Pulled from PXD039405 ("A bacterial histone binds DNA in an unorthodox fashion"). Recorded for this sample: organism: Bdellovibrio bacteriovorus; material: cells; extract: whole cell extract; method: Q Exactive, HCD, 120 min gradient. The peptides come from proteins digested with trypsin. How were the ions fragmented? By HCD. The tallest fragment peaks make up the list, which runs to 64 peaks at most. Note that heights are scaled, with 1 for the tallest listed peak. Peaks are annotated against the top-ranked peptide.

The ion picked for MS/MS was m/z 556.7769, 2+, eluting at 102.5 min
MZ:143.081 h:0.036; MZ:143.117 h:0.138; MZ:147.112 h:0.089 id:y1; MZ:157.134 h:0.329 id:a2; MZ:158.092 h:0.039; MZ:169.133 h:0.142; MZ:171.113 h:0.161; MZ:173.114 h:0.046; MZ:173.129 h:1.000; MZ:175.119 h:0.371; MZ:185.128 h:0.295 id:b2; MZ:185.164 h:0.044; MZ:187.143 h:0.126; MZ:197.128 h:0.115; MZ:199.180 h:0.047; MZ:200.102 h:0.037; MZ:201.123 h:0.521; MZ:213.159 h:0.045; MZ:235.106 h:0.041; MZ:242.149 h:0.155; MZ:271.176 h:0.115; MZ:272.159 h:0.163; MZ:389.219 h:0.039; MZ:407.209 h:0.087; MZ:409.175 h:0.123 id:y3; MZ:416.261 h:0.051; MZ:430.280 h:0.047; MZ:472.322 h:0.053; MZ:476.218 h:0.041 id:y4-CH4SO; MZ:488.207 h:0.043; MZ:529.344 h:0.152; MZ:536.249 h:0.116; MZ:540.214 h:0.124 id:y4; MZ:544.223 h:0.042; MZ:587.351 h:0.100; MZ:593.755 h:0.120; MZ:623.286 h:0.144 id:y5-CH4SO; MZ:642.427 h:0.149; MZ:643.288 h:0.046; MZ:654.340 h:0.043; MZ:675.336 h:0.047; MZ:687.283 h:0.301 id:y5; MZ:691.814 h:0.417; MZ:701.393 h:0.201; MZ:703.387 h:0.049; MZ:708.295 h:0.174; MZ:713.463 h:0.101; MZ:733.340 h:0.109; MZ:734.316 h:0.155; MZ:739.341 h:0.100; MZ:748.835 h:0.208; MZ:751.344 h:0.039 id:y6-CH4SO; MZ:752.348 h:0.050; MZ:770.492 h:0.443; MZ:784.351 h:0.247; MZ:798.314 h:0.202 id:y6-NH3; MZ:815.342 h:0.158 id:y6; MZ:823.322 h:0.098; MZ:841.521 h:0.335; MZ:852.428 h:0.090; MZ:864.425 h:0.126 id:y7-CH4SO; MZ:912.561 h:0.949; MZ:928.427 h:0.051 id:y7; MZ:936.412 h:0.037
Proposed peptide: ALIQFMM[Oxidation]DK
Probability correct: 0.98
Precursor error: -1.2 ppm
Matched intensity: 20%
Backbone bonds with an ion: 6 of 8
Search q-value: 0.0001
Protein: Serine--tRNA ligase (serS, Q6MRK1)
Location: 183-191
Observed mass: 1111.539 Da